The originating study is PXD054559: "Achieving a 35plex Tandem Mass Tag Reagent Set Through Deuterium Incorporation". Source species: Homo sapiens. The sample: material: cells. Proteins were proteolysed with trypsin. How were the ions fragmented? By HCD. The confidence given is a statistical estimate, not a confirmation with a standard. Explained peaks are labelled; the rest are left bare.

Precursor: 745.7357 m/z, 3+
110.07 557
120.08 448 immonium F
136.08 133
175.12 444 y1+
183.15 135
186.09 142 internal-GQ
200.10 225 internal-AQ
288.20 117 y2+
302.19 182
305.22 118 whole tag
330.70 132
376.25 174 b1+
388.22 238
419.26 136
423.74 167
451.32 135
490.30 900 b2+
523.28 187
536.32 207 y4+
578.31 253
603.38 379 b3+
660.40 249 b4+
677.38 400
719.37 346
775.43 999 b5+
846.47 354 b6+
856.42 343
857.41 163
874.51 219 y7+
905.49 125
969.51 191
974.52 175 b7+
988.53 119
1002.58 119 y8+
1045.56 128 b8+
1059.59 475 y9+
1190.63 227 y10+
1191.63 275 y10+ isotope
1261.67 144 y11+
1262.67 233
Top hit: [TMTpro]-ANIGDAQAMGQQPITFLR (99%)
Modifications: a TMTpro tag on the N-terminus; Formula: C91[13C]7H160N26[15N]2O29S; Matched intensity: 61%; Protein match: Alanine aminotransferase 2 (GPT2, Q8TD30); Protein's organism: Homo sapiens; Stretches of unproven order: Q12-I14, T15-F16